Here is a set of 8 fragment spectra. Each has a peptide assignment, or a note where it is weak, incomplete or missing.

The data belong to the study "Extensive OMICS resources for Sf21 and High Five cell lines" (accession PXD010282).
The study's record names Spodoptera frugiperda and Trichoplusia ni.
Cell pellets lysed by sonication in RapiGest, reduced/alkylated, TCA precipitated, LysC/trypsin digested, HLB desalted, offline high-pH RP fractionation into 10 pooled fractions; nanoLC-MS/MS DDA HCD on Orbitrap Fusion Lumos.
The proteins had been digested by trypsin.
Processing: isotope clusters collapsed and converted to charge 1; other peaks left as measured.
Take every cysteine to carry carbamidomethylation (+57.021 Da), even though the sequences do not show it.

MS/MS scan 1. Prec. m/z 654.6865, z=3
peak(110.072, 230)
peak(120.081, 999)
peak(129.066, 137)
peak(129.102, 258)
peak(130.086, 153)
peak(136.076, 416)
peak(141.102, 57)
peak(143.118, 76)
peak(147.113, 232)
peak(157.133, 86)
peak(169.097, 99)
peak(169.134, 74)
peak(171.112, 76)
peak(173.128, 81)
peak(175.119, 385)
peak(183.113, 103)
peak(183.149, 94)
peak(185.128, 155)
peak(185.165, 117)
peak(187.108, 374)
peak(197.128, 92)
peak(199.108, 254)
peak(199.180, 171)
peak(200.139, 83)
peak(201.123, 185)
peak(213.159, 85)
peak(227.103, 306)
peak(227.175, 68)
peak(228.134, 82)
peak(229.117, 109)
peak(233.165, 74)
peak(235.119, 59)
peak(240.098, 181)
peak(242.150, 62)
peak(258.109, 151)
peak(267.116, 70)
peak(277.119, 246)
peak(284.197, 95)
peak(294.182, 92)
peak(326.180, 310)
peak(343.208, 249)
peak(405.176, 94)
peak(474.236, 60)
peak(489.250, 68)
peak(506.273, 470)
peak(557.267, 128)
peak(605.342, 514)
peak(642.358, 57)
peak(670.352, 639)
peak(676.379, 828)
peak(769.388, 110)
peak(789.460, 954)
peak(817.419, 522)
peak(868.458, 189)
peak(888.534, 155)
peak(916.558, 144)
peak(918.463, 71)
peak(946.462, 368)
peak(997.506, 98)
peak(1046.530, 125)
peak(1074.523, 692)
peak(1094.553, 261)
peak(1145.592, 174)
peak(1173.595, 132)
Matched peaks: 120.08 = immonium F; 136.08 = immonium Y; 141.10 = internal-PA-28; 143.12 = internal-AV-28; 157.13 = internal-AL-28; 169.10 = internal-PA; 171.11 = internal-AV; 175.12 = y1; 185.13 = internal-AL; 185.17 = internal-VL-28; 200.14 = internal-QV-28; 213.16 = internal-VL; 228.13 = internal-QV; 240.10 = internal-EQ-18; 258.11 = internal-EQ; 277.12 = internal-FE; 284.20 = internal-VLA; 326.18 = y3-17; 343.21 = y3; 405.18 = internal-FEQ; 489.25 = y4-17; 506.27 = y4; 557.27 = b5; 605.34 = y5; 642.36 = a6; 670.35 = b6; 676.38 = y6; 789.46 = y7; 817.42 = b7; 888.53 = y8; 918.46 = a8; 946.46 = b8; 1046.53 = a9; 1074.52 = b9; 1145.59 = a10; 1173.60 = b10
Likeliest peptide: ERAEALFEQVLAVYPAR
Match probability: 99%
Also possible: nothing close
Elemental formula: C89H140N24O26; Precursor mass error: +0.3 ppm; Matched intensity: 71%; Order not shown by the fragments: E1-A5, P15-A16

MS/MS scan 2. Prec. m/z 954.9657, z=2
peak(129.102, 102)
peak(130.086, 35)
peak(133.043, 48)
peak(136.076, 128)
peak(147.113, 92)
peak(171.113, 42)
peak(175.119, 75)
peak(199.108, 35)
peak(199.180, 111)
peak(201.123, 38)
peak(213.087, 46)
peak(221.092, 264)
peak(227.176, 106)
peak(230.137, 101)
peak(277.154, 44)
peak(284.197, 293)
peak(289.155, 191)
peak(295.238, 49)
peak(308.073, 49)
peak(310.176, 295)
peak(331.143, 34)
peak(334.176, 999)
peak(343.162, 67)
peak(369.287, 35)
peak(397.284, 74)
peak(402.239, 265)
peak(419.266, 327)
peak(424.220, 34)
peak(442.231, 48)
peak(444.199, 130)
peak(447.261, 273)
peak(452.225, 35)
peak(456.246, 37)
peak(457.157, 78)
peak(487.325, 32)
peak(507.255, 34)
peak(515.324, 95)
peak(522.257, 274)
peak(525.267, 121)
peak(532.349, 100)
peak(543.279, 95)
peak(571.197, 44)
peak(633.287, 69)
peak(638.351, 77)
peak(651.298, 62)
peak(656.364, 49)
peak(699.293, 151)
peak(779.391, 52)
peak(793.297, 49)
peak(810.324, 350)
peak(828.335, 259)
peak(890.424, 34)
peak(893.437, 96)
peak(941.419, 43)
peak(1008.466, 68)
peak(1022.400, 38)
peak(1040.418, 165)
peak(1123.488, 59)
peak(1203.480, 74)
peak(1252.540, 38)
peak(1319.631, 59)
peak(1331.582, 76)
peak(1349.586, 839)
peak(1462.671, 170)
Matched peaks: 129.10 = y1-18; 130.09 = y1-17; 136.08 = immonium Y; 147.11 = y1; 171.11 = internal-GL; 199.18 = internal-LL-28; 213.09 = internal-PD; 221.09 = b2; 227.18 = internal-LL; 284.20 = internal-GLL; 310.18 = y2; 334.18 = b3; 397.28 = internal-GLLL; 419.27 = a4; 447.26 = b4; 457.16 = internal-PEDD; 522.26 = y4; 571.20 = internal-PEDDN; 633.29 = y5-18; 651.30 = y5; 699.29 = internal-PEDDNK; 779.39 = y6; 893.44 = y7; 1008.47 = y8; 1123.49 = y9; 1252.54 = y10; 1331.58 = y11-18; 1349.59 = y11; 1462.67 = y12
Likeliest peptide: YGLLLPEDDNKEPDYK
Match probability: 99%
Also possible: nothing close
Elemental formula: C86H129N19O30; Precursor mass error: +0.8 ppm; Matched intensity: 64%; Order not shown by the fragments: Y1-G2, P13-D14

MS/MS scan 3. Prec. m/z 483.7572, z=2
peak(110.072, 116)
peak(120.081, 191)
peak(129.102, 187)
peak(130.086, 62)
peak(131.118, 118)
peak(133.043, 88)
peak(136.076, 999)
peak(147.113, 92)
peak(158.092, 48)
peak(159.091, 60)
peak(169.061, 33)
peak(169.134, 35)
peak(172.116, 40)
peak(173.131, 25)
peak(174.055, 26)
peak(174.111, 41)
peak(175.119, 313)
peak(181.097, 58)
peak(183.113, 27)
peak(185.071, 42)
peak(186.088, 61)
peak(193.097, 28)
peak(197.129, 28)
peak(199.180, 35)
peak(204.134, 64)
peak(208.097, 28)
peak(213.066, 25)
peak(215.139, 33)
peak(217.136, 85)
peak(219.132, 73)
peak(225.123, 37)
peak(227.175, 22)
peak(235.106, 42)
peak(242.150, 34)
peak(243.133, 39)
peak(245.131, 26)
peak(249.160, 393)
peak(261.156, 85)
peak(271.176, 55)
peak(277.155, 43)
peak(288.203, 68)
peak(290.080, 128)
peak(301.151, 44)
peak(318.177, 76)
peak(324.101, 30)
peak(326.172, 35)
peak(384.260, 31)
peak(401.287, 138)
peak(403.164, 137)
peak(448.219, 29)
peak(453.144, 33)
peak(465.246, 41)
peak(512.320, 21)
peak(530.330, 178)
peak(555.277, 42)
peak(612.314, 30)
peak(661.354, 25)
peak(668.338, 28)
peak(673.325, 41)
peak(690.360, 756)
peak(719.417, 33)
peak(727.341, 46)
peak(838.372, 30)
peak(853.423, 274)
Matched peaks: 133.04 = immonium C(cam); 136.08 = immonium Y; 158.09 = y1-17; 175.12 = y1; 199.18 = internal-LI-28; 215.14 = internal-EL-28; 225.12 = internal-EL-18; 227.18 = internal-LI; 243.13 = internal-EL; 249.16 = a2; 271.18 = y2-17; 277.16 = b2; 288.20 = y2; 290.08 = internal-CE; 324.10 = internal-YC; 384.26 = y3-17; 401.29 = y3; 403.16 = internal-CEL; 453.14 = internal-YCE; 512.32 = y4-18; 530.33 = y4; 690.36 = y5; 853.42 = y6
Likeliest peptide: LYCELIR
Match probability: 99%
Also possible: nothing close
Elemental formula: C43H71N11O12S; Precursor mass error: -0.6 ppm; Matched intensity: 64%; Order not shown by the fragments: none

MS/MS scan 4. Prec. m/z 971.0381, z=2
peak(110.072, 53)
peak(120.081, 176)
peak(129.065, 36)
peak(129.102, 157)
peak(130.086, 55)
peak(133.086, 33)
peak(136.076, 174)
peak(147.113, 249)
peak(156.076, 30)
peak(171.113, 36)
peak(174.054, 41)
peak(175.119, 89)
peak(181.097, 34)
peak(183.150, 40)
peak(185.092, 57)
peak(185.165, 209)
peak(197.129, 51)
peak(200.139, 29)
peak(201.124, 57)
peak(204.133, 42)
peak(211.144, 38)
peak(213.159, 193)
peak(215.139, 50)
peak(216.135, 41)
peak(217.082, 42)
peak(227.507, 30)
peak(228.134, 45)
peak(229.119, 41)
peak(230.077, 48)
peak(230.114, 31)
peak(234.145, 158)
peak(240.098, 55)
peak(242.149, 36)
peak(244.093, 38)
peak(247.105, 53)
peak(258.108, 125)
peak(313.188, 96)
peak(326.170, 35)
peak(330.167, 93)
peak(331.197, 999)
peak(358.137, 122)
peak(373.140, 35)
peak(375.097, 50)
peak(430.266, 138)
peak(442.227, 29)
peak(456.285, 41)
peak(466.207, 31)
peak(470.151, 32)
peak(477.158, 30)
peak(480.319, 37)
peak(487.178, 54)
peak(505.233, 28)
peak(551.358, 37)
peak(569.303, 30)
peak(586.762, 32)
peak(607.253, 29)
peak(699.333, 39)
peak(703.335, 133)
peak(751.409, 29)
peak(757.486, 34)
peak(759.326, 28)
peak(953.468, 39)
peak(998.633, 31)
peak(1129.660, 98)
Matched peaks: 129.10 = y1-18; 130.09 = y1-17; 147.11 = y1; 171.11 = internal-AV; 185.09 = internal-PS; 185.17 = a2; 197.13 = internal-VP; 200.14 = internal-LN-28; 213.16 = b2; 215.14 = internal-LT; 216.14 = y2-18; 228.13 = internal-LN; 230.08 = internal-ND; 230.11 = internal-QE-28; 234.15 = y2; 240.10 = internal-QE-18; 242.15 = internal-AAV; 244.09 = internal-DQ; 258.11 = internal-QE; 313.19 = y3-18; 331.20 = y3; 358.14 = internal-NDQ; 430.27 = y4; 442.23 = b4; 487.18 = internal-NDQE; 699.33 = b6; 757.49 = y7; 998.63 = y10; 1129.66 = y11
Likeliest peptide: VLNDQELMAAVLTLVPSK
Match probability: 99%
Also possible: nothing close
Elemental formula: C86H149N21O27S; Precursor mass error: -1.9 ppm; Matched intensity: 65%; Order not shown by the fragments: V1-L2, N3-D4, Q5-E6, A9-V11, L12-L14

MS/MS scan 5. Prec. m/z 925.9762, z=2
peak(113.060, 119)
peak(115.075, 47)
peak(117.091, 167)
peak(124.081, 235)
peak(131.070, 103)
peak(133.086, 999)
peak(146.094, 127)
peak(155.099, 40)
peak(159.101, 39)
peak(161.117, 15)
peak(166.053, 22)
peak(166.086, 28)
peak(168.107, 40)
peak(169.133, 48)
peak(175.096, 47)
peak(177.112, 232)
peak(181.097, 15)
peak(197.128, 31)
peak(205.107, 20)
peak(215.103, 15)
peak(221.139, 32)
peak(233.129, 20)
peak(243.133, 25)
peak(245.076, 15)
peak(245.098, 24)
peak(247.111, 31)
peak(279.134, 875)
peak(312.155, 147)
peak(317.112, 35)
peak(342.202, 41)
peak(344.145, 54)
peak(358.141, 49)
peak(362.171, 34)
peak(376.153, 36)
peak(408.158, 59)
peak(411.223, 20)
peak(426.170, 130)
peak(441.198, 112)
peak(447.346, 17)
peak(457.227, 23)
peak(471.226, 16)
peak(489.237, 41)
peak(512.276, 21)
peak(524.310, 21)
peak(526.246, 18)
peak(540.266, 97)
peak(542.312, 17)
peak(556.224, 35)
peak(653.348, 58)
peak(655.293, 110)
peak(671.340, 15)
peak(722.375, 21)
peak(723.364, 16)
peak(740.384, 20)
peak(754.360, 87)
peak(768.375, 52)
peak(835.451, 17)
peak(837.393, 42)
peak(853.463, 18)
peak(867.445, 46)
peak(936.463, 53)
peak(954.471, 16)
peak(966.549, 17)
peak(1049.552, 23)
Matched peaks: 243.13 = b2; 768.38 = y6
Likeliest peptide: LEGIERANSISWNPHK
Match probability: 60%
Also possible: nothing close

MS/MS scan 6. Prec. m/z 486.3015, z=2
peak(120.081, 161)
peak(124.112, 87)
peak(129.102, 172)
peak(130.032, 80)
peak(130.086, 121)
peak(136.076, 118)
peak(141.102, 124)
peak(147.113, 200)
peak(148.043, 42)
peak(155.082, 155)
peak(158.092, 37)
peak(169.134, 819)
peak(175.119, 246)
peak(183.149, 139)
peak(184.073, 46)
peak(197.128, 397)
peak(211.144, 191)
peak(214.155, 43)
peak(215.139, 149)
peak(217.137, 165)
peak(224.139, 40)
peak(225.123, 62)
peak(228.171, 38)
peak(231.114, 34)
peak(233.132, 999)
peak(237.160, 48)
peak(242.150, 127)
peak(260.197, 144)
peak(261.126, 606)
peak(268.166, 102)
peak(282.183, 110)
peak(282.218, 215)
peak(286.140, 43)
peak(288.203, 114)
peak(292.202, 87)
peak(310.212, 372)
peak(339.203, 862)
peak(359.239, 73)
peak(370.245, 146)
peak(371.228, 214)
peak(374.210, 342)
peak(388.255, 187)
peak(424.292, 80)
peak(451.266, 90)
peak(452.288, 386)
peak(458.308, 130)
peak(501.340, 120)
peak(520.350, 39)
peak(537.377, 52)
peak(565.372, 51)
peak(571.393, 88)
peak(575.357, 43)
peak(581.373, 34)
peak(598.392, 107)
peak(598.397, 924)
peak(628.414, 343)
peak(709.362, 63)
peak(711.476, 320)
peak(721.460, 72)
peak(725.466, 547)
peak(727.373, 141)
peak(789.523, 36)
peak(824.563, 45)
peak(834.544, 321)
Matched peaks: 129.10 = y1-18; 130.09 = y1-17; 147.11 = y1; 197.13 = b2-64; 233.13 = a2; 260.20 = y2; 261.13 = b2; 310.21 = b3-64; 339.20 = internal-PLQ; 370.25 = y3-18; 371.23 = y3-17; 374.21 = b3; 388.26 = y3; 452.29 = internal-LPLQ; 501.34 = y4; 520.35 = b5-64; 598.39 = y5; 711.48 = y6; 824.56 = y7
Likeliest peptide: M(+15.99)LLPLQLK
Match probability: 99%
Also possible: nothing close
Elemental formula: C45H82N10O11S; Precursor mass error: -0.1 ppm; Matched intensity: 46%; Order not shown by the fragments: none

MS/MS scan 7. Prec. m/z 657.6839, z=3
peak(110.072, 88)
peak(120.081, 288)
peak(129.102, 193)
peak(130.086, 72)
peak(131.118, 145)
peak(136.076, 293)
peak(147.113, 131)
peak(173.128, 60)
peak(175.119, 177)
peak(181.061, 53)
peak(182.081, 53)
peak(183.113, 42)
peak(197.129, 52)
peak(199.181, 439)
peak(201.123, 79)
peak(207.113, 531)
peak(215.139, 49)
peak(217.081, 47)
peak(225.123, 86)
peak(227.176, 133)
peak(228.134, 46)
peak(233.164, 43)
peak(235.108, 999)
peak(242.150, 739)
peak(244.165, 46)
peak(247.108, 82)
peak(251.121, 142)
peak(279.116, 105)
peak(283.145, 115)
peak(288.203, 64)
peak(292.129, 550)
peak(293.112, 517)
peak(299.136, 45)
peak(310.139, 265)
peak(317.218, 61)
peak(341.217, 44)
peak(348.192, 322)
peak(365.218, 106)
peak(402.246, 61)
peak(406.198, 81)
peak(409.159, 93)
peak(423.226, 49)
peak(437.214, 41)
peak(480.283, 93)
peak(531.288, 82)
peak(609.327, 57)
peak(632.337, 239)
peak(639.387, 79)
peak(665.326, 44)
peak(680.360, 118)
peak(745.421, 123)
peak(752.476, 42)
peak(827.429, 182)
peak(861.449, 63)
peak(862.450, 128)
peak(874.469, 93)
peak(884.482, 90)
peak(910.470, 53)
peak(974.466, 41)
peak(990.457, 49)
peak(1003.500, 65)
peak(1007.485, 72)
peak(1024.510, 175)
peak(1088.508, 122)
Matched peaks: 175.12 = y1; 288.20 = y2; 402.25 = y3; 531.29 = y4; 632.34 = y5; 639.39 = b6; 745.42 = y6; 874.47 = y7; 1003.50 = y8
Likeliest peptide: KVNSPLLSEEELTENLR
Match probability: 90%
Also possible: nothing close
Elemental formula: C84H143N23O31; Precursor mass error: -1.1 ppm; Matched intensity: 10%; Order not shown by the fragments: K1-L6, L7-E9

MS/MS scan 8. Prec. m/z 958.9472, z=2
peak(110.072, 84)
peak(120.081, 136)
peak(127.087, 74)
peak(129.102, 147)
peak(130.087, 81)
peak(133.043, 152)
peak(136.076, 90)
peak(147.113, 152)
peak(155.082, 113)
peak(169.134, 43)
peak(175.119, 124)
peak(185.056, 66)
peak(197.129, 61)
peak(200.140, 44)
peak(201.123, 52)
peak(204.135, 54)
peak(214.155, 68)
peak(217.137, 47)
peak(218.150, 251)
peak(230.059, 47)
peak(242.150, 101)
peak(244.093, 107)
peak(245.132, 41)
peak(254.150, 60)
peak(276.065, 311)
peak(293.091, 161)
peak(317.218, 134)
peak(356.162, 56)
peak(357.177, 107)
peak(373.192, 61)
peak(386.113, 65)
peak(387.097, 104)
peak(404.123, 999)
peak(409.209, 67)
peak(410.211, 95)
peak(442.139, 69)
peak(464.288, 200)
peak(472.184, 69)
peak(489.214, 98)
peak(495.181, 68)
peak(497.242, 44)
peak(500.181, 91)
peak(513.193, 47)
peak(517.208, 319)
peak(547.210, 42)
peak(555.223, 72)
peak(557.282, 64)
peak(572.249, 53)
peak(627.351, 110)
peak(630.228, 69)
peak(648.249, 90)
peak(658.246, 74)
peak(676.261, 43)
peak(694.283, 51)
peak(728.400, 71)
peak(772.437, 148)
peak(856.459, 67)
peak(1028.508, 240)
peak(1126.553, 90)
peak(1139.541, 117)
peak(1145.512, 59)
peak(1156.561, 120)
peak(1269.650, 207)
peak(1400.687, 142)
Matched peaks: 120.08 = immonium F; 129.10 = y1-18; 130.09 = y1-17; 133.04 = a1; 136.08 = immonium Y; 147.11 = y1; 200.14 = y2-18; 201.12 = y2-17; 214.16 = internal-QL-28; 217.14 = internal-LM-28; 218.15 = y2; 242.15 = internal-QL; 244.09 = internal-DQ; 245.13 = internal-LM; 276.07 = b2; 317.22 = y3; 357.18 = internal-DQL; 373.19 = internal-QLM; 386.11 = b3-18; 387.10 = b3-17; 404.12 = b3; 410.21 = internal-YFV; 464.29 = y4; 489.21 = a4; 500.18 = b4-17; 517.21 = b4; 627.35 = y5; 648.25 = b5; 728.40 = y6; 856.46 = y7; 1028.51 = y9; 1139.54 = y10-17; 1156.56 = y10; 1269.65 = y11; 1400.69 = y12
Likeliest peptide: CDQLMLQGDQTYFVAK
Match probability: 99%
Also possible: nothing close
Elemental formula: C83H129N21O27S2; Precursor mass error: -0.5 ppm; Matched intensity: 72%; Order not shown by the fragments: C1-D2, G8-D9